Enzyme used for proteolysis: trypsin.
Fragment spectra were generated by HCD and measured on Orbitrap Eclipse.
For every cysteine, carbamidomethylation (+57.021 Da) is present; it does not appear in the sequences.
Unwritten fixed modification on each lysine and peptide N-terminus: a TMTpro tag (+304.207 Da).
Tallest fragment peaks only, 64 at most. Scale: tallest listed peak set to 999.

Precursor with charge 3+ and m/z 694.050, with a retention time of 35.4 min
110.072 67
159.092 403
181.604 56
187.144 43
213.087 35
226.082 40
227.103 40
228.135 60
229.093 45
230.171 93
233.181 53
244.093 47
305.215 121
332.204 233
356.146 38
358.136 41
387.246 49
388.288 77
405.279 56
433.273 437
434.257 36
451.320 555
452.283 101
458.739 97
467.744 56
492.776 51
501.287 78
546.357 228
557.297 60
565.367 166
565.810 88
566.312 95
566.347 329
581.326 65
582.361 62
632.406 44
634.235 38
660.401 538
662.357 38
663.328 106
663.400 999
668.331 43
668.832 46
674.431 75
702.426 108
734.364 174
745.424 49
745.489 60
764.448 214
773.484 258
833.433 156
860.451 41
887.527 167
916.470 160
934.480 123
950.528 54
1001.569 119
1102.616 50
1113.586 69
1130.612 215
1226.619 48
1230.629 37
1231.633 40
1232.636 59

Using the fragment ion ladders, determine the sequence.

A precursor at m/z 694.050 with charge 3+ means a neutral mass of 2079.128 Da.

Take water plus a proton (19.018) as the start and read the y series from the C-terminus:
y1 451.320: +432.302 = K(+304.21)
y2 566.347: +115.027 = D
y3 663.400: +97.053 = P
y4 764.448: +101.048 = T
y5 950.528: +186.080 = W
Difference between MH+ and the last y ion: 1129.61 = an unassigned stretch

b ions, from the N-terminus, starting at a proton (1.007):
b1 433.273: +432.266 = Q with the terminal +304.21
b2 546.357: +113.084 = L/I
b3 660.401: +114.044 = N
b4 773.484: +113.083 = L/I
b5 887.527: +114.043 = N
b6 1001.569: +114.042 = N
b7 1130.612: +129.043 = E

Spectrum assigned to QLNLNNEWTPDK (calc. 2079.125 Da). The mass differences alone cannot distinguish L from I.

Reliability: 99%
Labelled peaks:
- immonium W, 159.092
- internal PD, 213.087
- internal NE-H2O, 226.082
- internal LN, 228.135
- internal NN, 229.093
- internal NE, 244.093
- tag ion, 305.215
- y3 2+, 332.204
- internal NNE, 358.136
- a1, 405.279
- b1, 433.273
- y1, 451.320
- b2, 546.357
- y2, 566.347
- a3, 632.406
- b3, 660.401
- y3, 663.400
- a4, 745.489
- y4, 764.448
- b4, 773.484
- b5, 887.527
- y5, 950.528
- b6, 1001.569
- a7, 1102.616
- b7-NH3, 1113.586
- b7, 1130.612